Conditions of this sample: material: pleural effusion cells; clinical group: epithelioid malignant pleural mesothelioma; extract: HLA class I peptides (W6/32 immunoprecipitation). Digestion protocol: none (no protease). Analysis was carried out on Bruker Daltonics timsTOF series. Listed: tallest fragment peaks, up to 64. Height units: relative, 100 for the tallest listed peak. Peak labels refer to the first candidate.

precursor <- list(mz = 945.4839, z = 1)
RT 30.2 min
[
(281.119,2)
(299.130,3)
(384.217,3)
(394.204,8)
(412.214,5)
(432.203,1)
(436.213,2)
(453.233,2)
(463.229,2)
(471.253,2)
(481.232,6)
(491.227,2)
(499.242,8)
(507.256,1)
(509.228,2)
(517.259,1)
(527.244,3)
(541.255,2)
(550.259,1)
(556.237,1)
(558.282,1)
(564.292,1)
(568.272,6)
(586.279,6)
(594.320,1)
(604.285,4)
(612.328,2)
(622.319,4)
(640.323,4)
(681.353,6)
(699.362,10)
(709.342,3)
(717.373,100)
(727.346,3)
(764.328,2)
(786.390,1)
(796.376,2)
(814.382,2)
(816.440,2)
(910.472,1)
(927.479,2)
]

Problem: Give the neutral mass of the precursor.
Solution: 944.477 Da, where the mass equals 1 times (m/z − 1.00728).

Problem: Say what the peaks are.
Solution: 717.373 = y(8) | 816.440 = y(9) +V | 527.244 = b(6) | 640.323 = b(7) +L | 727.346 = b(8) +S | 814.382 = b(9) +S | 699.362 = y(8)-H2O | 509.228 = b(6)-H2O | 622.319 = b(7)-H2O | 709.342 = b(8)-H2O | 796.376 = b(9)-H2O | 499.242 = a(6) | 612.328 = a(7) | 786.390 = a(9) | 927.479 = p-H2O | 299.130 = int. PGGS | 412.214 = int. PGGSL

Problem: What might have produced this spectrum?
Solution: EVPGGSLSSL, secure

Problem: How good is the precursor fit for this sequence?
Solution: The theoretical value, m/z 945.4888, yields a relative error of -5.1 ppm.

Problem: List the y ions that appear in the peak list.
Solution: y8 and y9.

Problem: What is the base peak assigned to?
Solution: mz=717.373; ion=y(8); description=the last 8 residues (PGGSLSSL), charge 1+